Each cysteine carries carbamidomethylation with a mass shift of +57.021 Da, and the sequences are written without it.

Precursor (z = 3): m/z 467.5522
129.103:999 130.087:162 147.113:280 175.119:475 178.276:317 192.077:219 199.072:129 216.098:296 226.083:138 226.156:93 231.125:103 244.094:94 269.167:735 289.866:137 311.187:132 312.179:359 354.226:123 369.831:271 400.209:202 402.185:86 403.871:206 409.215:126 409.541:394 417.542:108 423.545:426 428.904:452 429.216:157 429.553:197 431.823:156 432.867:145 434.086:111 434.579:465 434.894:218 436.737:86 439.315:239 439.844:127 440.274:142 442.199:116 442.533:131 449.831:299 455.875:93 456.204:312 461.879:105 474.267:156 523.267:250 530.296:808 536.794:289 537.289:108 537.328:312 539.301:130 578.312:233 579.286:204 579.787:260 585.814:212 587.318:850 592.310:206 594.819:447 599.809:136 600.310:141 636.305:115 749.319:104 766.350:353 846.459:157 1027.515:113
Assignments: y_1 +R 175.119, y_2 +H 312.179, y_3 +K 440.274, y_4 +P 537.328, y_4 2+ 269.167, y_9 2+ 579.286, b_2 +NE 244.094, y_7-H3PO4 846.459, y_9-H3PO4 2+ 530.296, y_10-H3PO4 2+ 594.819, b_2-H2O 226.083, b_7-H3PO4 766.350, a_2 216.098, precursor-H3PO4 3+ 434.894, precursor-NH3 3+ 461.879, int GRP 311.187, y_9 2+ iso1 579.787
Sequence: NEGRPET(ph)PKHR [confident]
Modifications: phosphorylation on T7 | Formula: C54H90N21O21P | Monoisotopic mass: 1399.6358 Da | Precursor mass error: -0.7 ppm | Matched intensity: 33% | Cleavages seen: 5 of 10 | Measured neutral mass: 1399.635 Da

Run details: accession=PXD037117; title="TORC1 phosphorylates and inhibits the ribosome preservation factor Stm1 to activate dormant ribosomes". Organisms in this study: Saccharomyces cerevisiae and Homo sapiens. Instrument | Orbitrap Fusion Lumos.